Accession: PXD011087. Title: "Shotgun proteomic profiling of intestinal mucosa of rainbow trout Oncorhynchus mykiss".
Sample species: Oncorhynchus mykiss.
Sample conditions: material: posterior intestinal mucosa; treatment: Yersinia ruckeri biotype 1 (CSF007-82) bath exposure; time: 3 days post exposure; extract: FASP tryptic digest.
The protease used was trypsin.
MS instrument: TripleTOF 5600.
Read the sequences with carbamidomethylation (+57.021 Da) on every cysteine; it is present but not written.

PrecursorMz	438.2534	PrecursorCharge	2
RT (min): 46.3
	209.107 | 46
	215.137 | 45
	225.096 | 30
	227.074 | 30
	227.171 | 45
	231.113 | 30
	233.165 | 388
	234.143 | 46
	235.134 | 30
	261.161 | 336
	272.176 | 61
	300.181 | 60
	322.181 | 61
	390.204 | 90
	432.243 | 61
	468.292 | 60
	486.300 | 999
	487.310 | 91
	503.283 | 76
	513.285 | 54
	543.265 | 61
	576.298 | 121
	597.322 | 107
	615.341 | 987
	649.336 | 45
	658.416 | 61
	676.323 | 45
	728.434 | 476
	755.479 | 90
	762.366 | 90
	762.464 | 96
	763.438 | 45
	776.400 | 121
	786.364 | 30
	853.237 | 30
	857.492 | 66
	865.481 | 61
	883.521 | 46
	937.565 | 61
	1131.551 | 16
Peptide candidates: {"FLPKEGGK": 0.40}
Observed mass: 874.492 Da
Annotation: 390.204 y(4) | 728.434 y(7) +LPK | 261.161 b(2) +FL | 486.300 b(4) +PK | 615.341 b(5) +E | 468.292 b(4)-H2O | 233.165 a(2)